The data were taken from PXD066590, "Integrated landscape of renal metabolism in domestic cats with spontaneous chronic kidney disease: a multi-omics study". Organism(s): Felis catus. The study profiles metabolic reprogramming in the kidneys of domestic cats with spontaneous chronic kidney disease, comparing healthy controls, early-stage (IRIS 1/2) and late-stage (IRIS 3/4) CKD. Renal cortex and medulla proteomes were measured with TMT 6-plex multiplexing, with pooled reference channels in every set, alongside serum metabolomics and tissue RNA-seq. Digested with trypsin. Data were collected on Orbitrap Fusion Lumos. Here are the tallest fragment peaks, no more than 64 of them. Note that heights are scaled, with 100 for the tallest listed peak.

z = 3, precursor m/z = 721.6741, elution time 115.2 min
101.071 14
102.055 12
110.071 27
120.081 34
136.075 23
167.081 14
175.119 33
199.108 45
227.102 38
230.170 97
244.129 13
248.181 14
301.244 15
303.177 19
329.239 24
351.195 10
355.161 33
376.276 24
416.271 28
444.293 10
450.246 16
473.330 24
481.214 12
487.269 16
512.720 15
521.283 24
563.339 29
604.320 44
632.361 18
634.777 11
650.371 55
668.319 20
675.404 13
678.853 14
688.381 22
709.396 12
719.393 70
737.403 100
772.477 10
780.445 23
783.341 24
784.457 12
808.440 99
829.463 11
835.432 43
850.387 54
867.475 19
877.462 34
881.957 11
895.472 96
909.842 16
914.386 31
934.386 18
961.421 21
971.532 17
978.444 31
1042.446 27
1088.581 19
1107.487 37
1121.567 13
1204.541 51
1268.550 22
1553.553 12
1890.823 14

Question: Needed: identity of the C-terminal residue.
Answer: Arginine (R).

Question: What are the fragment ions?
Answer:
y1 175.119
y2 303.177
y3 450.246
y4 521.283
y5 668.319
y6 783.341
y7 914.386
y8 1042.446
y10 1268.550
y10^2 634.777
b1 329.239
b2 416.271
b3 563.339
b4 650.371
b5 737.403
b6 808.440
b7 895.472
b9 1121.567
y5-64 604.320
y7-64 850.387
y8-64 978.444
y8-18^2 512.720
y9-64 1107.487
y10-64 1204.541
b4-18 632.361
b5-18 719.393
b7-18 877.462
a1 301.244
a6 780.445
a7 867.475
PE-28 internal 199.108
PE internal 227.102
PEQ internal 355.161
immonium Q 101.071
immonium E 102.055
immonium F 120.081
intact tag 230.170

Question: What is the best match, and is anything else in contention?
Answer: (tmt)-VSFSSASPEQMDM(ox)AFQR (0.99)

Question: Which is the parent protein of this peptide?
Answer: Aminotransferase class I/classII large domain-containing protein (AADAT, A0ABI7WUM6), residues 400 to 416.

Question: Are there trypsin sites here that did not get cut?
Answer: It has none.

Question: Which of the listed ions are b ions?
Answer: b1, b2, b3, b4, b5, b6, b7 and b9.